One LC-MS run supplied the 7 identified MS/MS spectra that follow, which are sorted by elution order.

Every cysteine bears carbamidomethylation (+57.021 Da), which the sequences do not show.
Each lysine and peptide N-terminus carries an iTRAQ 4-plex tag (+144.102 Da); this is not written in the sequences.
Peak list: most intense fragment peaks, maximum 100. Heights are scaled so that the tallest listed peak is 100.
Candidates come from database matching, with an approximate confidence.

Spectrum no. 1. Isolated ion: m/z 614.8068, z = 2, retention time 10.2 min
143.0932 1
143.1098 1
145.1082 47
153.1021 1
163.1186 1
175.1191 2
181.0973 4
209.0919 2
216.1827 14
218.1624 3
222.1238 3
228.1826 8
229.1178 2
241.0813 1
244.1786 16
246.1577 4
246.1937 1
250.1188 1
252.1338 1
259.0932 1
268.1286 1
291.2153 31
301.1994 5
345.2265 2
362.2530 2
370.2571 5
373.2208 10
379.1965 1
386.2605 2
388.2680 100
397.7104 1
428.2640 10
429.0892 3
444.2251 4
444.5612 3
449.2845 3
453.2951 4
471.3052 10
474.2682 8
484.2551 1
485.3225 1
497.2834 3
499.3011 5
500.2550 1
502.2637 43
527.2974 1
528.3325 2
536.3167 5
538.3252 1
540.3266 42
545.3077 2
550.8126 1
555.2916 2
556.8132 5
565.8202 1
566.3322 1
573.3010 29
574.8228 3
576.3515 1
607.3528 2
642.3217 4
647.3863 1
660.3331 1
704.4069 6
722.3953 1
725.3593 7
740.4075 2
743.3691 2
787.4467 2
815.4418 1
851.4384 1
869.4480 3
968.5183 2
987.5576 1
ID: VEEAST[+79.9663]PK
Est. probability: 98%
Competing matches: none
Precursor mass error: -0.1 ppm
Peak assignments:
  145.1082 cleaved tag
  216.1827 a1
  241.0813 internal EE-H2O
  244.1786 b1
  259.0932 internal EE
  291.2153 y1
  345.2265 a2
  370.2571 y2-H2O
  373.2208 b2
  388.2680 y2
  471.3052 y3-H3PO4
  474.2682 a3
  484.2551 b3-H2O
  502.2637 b3
  545.3077 a4
  555.2916 b4-H2O
  565.8202 p-H3PO4²⁺
  573.3010 b4
  642.3217 b5-H2O
  660.3331 b5
  743.3691 b6-H3PO4

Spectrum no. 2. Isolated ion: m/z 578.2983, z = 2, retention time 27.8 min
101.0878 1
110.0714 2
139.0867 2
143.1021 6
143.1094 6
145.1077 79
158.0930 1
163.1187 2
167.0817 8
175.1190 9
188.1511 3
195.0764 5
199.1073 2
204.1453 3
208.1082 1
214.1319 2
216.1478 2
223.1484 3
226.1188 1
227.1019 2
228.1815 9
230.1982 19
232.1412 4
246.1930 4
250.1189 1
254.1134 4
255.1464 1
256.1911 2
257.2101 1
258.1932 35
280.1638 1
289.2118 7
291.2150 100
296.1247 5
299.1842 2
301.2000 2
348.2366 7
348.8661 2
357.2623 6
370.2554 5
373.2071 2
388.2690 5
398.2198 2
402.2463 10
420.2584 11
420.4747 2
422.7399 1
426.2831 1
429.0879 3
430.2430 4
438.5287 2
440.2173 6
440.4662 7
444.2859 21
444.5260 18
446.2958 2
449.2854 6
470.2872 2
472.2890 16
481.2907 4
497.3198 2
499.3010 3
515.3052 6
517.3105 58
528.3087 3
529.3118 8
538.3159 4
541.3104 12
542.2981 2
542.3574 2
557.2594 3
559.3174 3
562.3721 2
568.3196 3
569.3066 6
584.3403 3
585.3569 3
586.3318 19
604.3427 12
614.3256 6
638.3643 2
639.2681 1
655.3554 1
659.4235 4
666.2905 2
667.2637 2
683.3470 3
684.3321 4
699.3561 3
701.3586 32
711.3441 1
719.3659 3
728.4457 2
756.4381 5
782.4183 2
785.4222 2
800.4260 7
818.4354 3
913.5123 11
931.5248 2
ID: IVDS[+79.9663]PEK
Est. probability: 99%
Competing matches: none
Precursor mass error: -0.6 ppm
Peak assignments:
  145.1077 cleaved tag
  199.1073 internal PE-CO
  227.1019 internal PE
  230.1982 a1
  258.1932 b1
  291.2150 y1
  357.2623 b2
  402.2463 y2-H2O
  420.2584 y2
  472.2890 b3
  499.3010 y3-H2O
  517.3105 y3
  529.3118 p-H3PO4²⁺
  541.3104 b4-H3PO4
  586.3318 y4-H3PO4
  638.3643 b5-H3PO4
  701.3586 y5-H3PO4
  800.4260 y6-H3PO4

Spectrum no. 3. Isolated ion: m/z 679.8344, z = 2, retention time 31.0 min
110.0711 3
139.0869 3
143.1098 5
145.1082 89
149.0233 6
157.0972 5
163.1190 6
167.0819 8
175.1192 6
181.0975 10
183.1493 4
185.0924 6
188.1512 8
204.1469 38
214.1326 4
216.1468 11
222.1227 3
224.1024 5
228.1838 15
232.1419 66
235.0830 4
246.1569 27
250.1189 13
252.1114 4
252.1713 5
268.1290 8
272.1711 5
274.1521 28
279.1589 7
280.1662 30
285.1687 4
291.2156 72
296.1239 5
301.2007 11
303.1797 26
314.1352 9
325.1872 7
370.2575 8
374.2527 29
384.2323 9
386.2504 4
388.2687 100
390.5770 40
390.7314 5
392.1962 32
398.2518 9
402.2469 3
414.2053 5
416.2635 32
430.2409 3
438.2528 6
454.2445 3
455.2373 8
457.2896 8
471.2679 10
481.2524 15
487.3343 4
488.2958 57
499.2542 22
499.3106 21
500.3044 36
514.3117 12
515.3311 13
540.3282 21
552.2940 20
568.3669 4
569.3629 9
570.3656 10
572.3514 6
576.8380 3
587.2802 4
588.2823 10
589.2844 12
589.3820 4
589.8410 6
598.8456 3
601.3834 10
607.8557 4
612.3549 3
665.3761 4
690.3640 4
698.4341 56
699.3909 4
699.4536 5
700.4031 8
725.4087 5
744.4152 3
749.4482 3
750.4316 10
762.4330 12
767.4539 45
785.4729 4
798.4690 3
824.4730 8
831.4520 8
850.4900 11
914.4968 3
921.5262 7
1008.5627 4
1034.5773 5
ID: SPTS[+79.9663]PLNM[+15.9949]K
Est. probability: 99%
Competing matches: none
Precursor mass error: -1.0 ppm
Peak assignments:
  145.1082 cleaved tag
  204.1469 a1
  232.1419 b1
  291.2156 y1
  301.2007 a2
  374.2527 y2-CH4SO
  402.2469 a3
  430.2409 b3
  438.2528 y2
  488.2958 y3-CH4SO
  552.2940 y3
  601.3834 y4-CH4SO
  665.3761 y4
  698.4341 y5-CH4SO
  762.4330 y5
  831.4520 y6-H3PO4

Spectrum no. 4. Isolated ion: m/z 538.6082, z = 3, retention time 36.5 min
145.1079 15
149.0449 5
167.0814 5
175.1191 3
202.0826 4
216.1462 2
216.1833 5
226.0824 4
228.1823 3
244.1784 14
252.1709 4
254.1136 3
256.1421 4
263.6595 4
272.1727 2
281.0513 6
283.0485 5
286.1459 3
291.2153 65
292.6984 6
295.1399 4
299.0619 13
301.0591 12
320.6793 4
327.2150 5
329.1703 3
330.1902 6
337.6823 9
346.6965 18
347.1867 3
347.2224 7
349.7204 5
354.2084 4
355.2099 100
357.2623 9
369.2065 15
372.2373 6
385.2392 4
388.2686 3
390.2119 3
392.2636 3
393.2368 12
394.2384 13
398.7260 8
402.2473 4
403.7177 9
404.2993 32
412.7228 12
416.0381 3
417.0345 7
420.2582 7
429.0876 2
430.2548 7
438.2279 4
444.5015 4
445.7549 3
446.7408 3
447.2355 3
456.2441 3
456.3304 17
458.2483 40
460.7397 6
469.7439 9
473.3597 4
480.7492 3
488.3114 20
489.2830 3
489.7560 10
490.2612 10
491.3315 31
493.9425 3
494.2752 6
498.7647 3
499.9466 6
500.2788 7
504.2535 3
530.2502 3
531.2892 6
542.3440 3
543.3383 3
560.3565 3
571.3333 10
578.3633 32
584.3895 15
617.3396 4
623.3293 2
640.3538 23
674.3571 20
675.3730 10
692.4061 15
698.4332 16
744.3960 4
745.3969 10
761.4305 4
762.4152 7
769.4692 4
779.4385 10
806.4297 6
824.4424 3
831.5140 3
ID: ANQIS[+79.9663]PSNSSLK
Est. probability: 99%
Competing matches: none
Precursor mass error: -2.3 ppm
Peak assignments:
  145.1079 cleaved tag
  216.1462 b1
  291.2153 y1
  330.1902 b2
  404.2993 y2
  430.2548 a3
  458.2483 b3
  491.3315 y3
  543.3383 a4
  560.3565 y4-H2O
  571.3333 b4
  578.3633 y4
  640.3538 b5-H3PO4
  692.4061 y5
  761.4305 y6-H2O
  762.4152 y6-NH3
  779.4385 y6
  824.4424 b7-H3PO4

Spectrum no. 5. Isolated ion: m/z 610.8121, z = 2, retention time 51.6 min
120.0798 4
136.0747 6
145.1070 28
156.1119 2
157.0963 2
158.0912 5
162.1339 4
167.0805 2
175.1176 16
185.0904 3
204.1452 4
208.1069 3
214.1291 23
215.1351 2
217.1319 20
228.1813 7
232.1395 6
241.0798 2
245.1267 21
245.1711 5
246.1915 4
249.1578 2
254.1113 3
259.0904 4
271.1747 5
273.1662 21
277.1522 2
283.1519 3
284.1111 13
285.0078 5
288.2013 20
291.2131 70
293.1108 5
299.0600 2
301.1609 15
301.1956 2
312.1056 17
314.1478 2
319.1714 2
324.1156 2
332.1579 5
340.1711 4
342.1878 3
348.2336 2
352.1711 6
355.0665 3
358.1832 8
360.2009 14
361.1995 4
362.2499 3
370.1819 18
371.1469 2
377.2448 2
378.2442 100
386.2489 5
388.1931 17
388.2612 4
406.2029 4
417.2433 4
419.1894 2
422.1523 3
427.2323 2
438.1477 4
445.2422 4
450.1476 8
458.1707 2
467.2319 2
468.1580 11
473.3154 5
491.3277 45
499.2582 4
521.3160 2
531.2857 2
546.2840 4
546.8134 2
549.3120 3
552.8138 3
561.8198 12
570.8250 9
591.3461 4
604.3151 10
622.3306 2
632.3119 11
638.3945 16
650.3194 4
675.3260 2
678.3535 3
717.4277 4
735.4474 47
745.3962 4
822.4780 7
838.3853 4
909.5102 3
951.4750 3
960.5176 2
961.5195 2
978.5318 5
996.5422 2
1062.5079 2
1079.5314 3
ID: S[+79.9663]SSPFLSK
Est. probability: 90%
Competing matches: none
Precursor mass error: +0.3 ppm
Peak assignments:
  120.0798 Imm-F
  145.1070 cleaved tag
  157.0963 internal SP-CO
  167.0805 internal SP-H2O
  185.0904 internal SP
  217.1319 internal PF-CO
  245.1267 internal PF
  284.1111 a1
  291.2131 y1
  301.1609 b2-H3PO4
  312.1056 b1
  314.1478 internal SPF-H2O
  332.1579 internal SPF
  378.2442 y2
  388.1931 b3-H3PO4
  419.1894 internal SSPF
  445.2422 internal SPFL
  458.1707 a3
  468.1580 b3-H2O
  473.3154 y3-H2O
  491.3277 y3
  561.8198 p-H3PO4²⁺
  632.3119 b5-H3PO4
  638.3945 y4
  735.4474 y5
  745.3962 b6-H3PO4
  822.4780 y6
  909.5102 y7

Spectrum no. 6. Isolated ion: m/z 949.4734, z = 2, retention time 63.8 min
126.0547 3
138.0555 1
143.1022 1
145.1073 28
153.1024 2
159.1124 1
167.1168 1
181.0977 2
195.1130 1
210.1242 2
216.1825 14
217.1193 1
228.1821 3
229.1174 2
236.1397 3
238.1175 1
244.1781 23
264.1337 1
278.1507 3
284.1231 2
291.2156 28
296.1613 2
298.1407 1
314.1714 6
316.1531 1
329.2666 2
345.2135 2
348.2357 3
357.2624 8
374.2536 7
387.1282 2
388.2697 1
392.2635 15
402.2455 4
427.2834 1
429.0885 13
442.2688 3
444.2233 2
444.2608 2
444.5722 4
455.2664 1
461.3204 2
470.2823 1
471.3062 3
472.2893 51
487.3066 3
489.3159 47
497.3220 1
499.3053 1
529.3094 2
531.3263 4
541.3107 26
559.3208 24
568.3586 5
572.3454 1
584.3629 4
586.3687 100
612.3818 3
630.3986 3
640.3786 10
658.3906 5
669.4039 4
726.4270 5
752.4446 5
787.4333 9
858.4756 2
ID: VLDSVEAGDTT[+79.9663]PPTK
Est. probability: 90%
Competing matches: VLDSVEAGDT[+79.9663]TPPTK (10%)
These differ only in where the modification sits.
Precursor mass error: -0.1 ppm
Peak assignments for the leading candidate:
  167.1168 internal PP-CO
  195.1130 internal PP
  216.1825 a1
  229.1174 internal LD
  244.1781 b1
  278.1507 internal PPT-H2O
  291.2156 y1
  296.1613 internal PPT
  298.1407 internal LDS-H2O
  316.1531 internal LDS
  329.2666 a2
  357.2624 b2
  374.2536 y2-H2O
  392.2635 y2
  471.3062 y3-H2O
  472.2893 b3
  489.3159 y3
  531.3263 a4
  541.3107 b4-H2O
  559.3208 b4
  568.3586 y4-H2O
  586.3687 y4
  630.3986 a5
  640.3786 b5-H2O
  658.3906 b5
  669.4039 y5-H3PO4
  787.4333 b6
  858.4756 b7

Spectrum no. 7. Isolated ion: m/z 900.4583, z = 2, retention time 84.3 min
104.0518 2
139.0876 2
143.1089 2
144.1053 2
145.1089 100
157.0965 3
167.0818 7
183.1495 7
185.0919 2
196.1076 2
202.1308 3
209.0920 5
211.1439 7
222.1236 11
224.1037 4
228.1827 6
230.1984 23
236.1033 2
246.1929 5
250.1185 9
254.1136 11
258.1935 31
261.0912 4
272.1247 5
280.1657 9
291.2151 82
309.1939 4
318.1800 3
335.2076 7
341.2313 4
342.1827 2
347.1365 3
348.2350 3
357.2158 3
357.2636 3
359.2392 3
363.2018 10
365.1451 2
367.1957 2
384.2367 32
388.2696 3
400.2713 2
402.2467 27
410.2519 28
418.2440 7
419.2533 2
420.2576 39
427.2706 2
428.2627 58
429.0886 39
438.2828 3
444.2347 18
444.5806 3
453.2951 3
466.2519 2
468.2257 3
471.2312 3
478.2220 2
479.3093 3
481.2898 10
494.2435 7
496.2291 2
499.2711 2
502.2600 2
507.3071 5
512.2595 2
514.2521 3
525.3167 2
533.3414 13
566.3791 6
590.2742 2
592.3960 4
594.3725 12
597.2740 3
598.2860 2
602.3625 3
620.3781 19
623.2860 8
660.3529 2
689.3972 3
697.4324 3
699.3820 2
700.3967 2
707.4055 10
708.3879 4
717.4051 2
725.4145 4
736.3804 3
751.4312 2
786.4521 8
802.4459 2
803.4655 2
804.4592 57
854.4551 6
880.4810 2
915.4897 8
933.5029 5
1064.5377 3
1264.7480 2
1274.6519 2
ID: ITS[+79.9663]PLMEPSSIEK
Est. probability: 98%
Competing matches: none
Precursor mass error: -0.6 ppm
Peak assignments:
  104.0518 Imm-M
  145.1089 cleaved tag
  157.0965 internal PS-CO
  167.0818 internal PS-H2O
  183.1495 internal PL-CO
  185.0919 internal PS
  211.1439 internal PL
  230.1984 a1
  254.1136 internal PSS-H2O
  258.1935 b1
  261.0912 internal ME
  272.1247 internal PSS
  291.2151 y1
  341.2313 b2-H2O
  342.1827 internal PLM
  359.2392 b2
  402.2467 y2-H2O
  420.2576 y2
  428.2627 b3-H3PO4
  514.2521 internal PSSIE
  525.3167 b4-H3PO4
  533.3414 y3
  602.3625 y4-H2O
  620.3781 y4
  623.2860 b4
  689.3972 y5-H2O
  707.4055 y5
  736.3804 b5
  786.4521 y6-H2O
  804.4592 y6
  915.4897 y7-H2O
  933.5029 y7
  1064.5377 y8

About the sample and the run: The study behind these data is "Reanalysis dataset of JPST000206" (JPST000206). organism=Homo sapiens. Quantitative phosphoproteomics comparing a metastatic clone of the colorectal cancer cell line HCT116 with its non-metastatic parent clone. Sample details: strain: HCT116; material: cells; extract: IMAC phosphopeptide enrichment; itraq mix: metastatic clone (116, 117) and non-metastatic parent clone (114, 115). Proteins were digested with trypsin. Instrument of acquisition: LTQ Orbitrap Velos.